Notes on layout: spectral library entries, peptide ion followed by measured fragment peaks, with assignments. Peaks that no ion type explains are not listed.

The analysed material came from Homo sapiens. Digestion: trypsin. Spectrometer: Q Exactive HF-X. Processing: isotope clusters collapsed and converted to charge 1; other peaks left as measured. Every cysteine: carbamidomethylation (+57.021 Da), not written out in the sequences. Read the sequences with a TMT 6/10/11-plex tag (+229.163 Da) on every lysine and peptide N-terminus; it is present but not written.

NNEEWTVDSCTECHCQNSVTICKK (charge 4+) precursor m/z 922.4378
> 3686.736 <100> = prec
> 1695.934 <87> = y10
> 1832.993 <59> = y11
> 716.344 <57> = b4
> 1107.697 <49> = y5
> 1993.021 <48> = y12
> 230.171 <41> = whole tag
> 893.567 <34> = y3
> 1535.904 <33> = y9
> 110.072 <31> = Imm-H
> 902.424 <29> = b5
> 1407.843 <28> = y8
> 1217.567 <28> = b8
> 1003.472 <28> = b6
> 1293.799 <24> = y7
> 159.092 <23> = Imm-W
> 2470.178 <21> = y16
> 587.300 <20> = b3
> 298.098 <18> = internal-CH
> 1084.528 <16> = b7-H2O
> 2585.203 <15> = y17
> 133.043 <15> = Imm-C(cam)
> 985.465 <14> = b6-H2O
> 1304.599 <12> = b9
> 1102.536 <11> = b7
> 376.277 <11> = y1
> 1006.653 <11> = y4
> 1518.875 <10> = y9-NH3
> 1678.912 <10> = y10-NH3
> 1206.767 <10> = y6
> 458.257 <9> = b2
> 2785.312 <9> = y19
> 316.151 <9> = internal-TVD
> 2122.065 <7> = y13
> 344.214 <7> = b1
> 2223.113 <7> = y14
> 688.349 <7> = a4
> 1976.003 <6> = y12-NH3
> 1390.818 <6> = y8-NH3
> 559.305 <4> = a3
> 201.124 <4> = internal-TV
> 270.102 <4> = internal-CH-CO
> 895.432 <4> = y18^3+
> 733.535 <4> = y2
> 458.128 <4> = internal-CHC
> 988.504 <4> = y12-NH3^2+
> 373.136 <3> = internal-NEE
> 355.125 <3> = internal-NEE-H2O
> 975.479 <3> = a6
> 173.129 <3> = internal-TV-CO
> 289.097 <3> = internal-CQ
> 248.071 <3> = internal-SC
> 102.055 <3> = Imm-E
> 231.098 <2> = internal-TE
> 244.093 <2> = internal-NE
> 288.135 <2> = internal-WT
> 202.083 <2> = internal-NS
> 391.130 <2> = internal-CTE
> 908.492 <2> = y11-NH3^2+
ID confidence: high, 99%

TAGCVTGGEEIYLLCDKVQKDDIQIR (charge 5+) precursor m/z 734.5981
> 230.171 <100> = whole tag
> 619.308 <95> = b4
> 2365.338 <81> = y15
> 2089.188 <46> = y13
> 1701.047 <43> = y10
> 175.119 <42> = y1
> 819.425 <41> = b6
> 529.347 <37> = y4
> 136.076 <36> = Imm-Y
> 718.377 <35> = b5
> 1976.104 <33> = y12
> 591.313 <33> = a4
> 459.277 <33> = b3
> 2478.423 <26> = y16
> 2850.550 <22> = y20
> 331.219 <21> = b1
> 133.043 <19> = Imm-C(cam)
> 2607.463 <19> = y17
> 102.055 <16> = Imm-E
> 644.374 <16> = y5
> 690.382 <16> = a5
> 402.256 <15> = b2
> 2202.275 <15> = y14
> 244.093 <14> = internal-GGE
> 373.136 <14> = internal-GGEE
> 2951.596 <13> = y21
> 801.415 <13> = b6-H2O
> 216.098 <12> = internal-TGG
> 2793.528 <11> = y19
> 316.115 <10> = internal-GEE
> 933.468 <9> = b8
> 345.141 <9> = internal-TGGE
> 858.436 <9> = b7-H2O
> 288.204 <8> = y2
> 2589.454 <8> = y17-H2O
> 1816.073 <7> = y11
> 1244.718 <6> = y8
> 1191.555 <6> = b10
> 101.071 <6> = Imm-Q
ID confidence: high, 99%

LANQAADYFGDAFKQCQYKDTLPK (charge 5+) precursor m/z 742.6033
> 656.395 <100> = b4
> 136.076 <92> = Imm-Y
> 230.171 <82> = whole tag
> 528.336 <75> = b3
> 2486.377 <70> = y15
> 473.330 <69> = y2
> 2633.446 <55> = y16
> 913.497 <49> = b7
> 727.432 <47> = b5
> 2314.327 <46> = y13
> 120.081 <43> = Imm-F
> 414.293 <42> = b2
> 343.255 <40> = b1
> 376.277 <32> = y1
> 2911.535 <28> = y18
> 2796.510 <26> = y17
> 2982.574 <18> = y19
> 101.071 <17> = Imm-Q
> 639.368 <14> = b4-NH3
> 687.463 <13> = y4
> 798.469 <13> = b6
> 2243.285 <12> = y12
> 2429.357 <11> = y14
> 710.404 <10> = b5-NH3
> 1610.905 <9> = y9
> 258.109 <9> = internal-AAD
> 628.400 <9> = a4
> 1322.814 <8> = y7
> 1076.561 <8> = b8
> 896.472 <8> = b7-NH3
> 315.260 <7> = a1
> 1738.964 <7> = y10
> 586.414 <5> = y3
> 320.126 <5> = internal-FGD
> 1159.748 <5> = y6
> 186.088 <5> = internal-AN
> 1450.871 <5> = y8
> 237.169 <5> = y2^2+
> 802.493 <5> = y5
> 2469.357 <5> = y15-NH3
> 187.072 <4> = internal-AD
> 143.082 <3> = internal-AA
> 2964.548 <3> = y19-H2O
> 2894.506 <3> = y18-NH3
> 3053.608 <3> = y20
> 350.136 <3> = internal-ADY
ID confidence: high, 99%

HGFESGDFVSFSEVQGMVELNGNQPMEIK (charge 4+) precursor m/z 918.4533
> 959.445 <100> = b7
> 376.277 <70> = y1
> 230.171 <56> = whole tag
> 846.499 <55> = y5
> 120.081 <52> = Imm-F
> 1106.514 <43> = b8
> 1274.604 <35> = b10-H2O
> 489.361 <33> = y2
> 1205.583 <25> = b9
> 618.404 <24> = y3
> 700.364 <17> = b4
> 1078.519 <16> = a8
> 110.072 <13> = Imm-H
> 1292.614 <12> = b10
> 749.445 <12> = y4
> 201.106 <11> = internal-PM-CO
> 367.230 <10> = b1
> 229.119 <9> = internal-EV
> 358.145 <9> = internal-PME
> 101.071 <9> = Imm-Q
> 217.083 <9> = internal-ES
> 787.396 <9> = b5
> 571.321 <8> = b3
> 1508.707 <8> = b12-H2O
> 228.135 <8> = internal-VQ
> 229.101 <8> = internal-PM
> 235.108 <7> = internal-SF
> 102.055 <7> = Imm-E
> 207.113 <7> = internal-SF-CO
> 1421.672 <7> = b11-H2O
> 317.128 <7> = internal-QGM
> 1637.748 <6> = b13-H2O
> 1655.761 <6> = b13
> 1177.586 <6> = a9
> 104.053 <6> = Imm-M
> 600.394 <6> = y3-H2O
> 186.088 <5> = internal-QG
> 201.124 <5> = internal-EV-CO
> 423.753 <5> = y5^2+
> 957.532 <5> = y6-NH3
> 956.547 <5> = y6-H2O
> 844.417 <5> = b6
> 199.072 <5> = internal-ES-H2O
> 172.072 <4> = internal-NG
> 285.156 <4> = internal-VQG
> 316.151 <4> = internal-SEV
> 941.435 <4> = b7-H2O
> 286.115 <4> = internal-NGN
> 1939.907 <4> = b16
> 288.137 <4> = internal-GMV
> 543.326 <4> = a3
> 187.108 <3> = internal-VS
> 1145.622 <3> = y8
> 189.070 <3> = internal-GM
ID confidence: high, 99%